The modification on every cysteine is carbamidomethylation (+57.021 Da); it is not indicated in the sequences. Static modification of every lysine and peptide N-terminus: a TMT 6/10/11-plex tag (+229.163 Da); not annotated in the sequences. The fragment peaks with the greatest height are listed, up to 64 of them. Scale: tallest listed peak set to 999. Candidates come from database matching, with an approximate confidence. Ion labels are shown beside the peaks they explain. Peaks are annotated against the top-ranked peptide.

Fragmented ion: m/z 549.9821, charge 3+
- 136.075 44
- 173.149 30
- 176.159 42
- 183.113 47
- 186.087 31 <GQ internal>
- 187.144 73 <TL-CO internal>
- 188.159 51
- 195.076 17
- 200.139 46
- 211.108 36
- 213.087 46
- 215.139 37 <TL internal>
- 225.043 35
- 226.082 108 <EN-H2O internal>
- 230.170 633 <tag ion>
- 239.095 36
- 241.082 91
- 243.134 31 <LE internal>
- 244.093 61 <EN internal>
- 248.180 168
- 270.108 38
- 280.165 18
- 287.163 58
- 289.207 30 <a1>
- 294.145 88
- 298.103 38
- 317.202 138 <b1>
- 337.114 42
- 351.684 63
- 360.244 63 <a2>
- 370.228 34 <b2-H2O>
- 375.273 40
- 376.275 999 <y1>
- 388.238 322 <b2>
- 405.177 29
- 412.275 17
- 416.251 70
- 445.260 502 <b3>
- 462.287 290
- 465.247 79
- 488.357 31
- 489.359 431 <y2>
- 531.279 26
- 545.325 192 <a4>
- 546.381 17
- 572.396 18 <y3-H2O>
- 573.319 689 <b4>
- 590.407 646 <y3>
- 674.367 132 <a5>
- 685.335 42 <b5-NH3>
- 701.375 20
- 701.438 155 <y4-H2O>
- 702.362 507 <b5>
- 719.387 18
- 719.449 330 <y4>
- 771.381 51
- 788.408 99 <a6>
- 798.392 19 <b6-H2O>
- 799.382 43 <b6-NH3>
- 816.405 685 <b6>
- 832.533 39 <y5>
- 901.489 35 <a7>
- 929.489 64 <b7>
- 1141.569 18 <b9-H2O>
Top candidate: SAGQENLETLK (0.99)
Mods: only the fixed ones
Theoretical neutral mass: 1646.9245 Da
Mass error: -0.0 ppm
Intensity explained: 81%
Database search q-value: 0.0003
Taxon: Homo sapiens
Order not fixed by the main ion series: none

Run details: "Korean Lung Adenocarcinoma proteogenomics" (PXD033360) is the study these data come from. Species of origin: Homo sapiens. The sample: material: lung tissue; clinical group: never-smoker lung adenocarcinoma without EGFR or ALK alteration; extract: tryptic peptides, high-pH reversed-phase fraction, global proteome; fraction: 5. Digestion: trypsin. Setup: Q Exactive, HCD.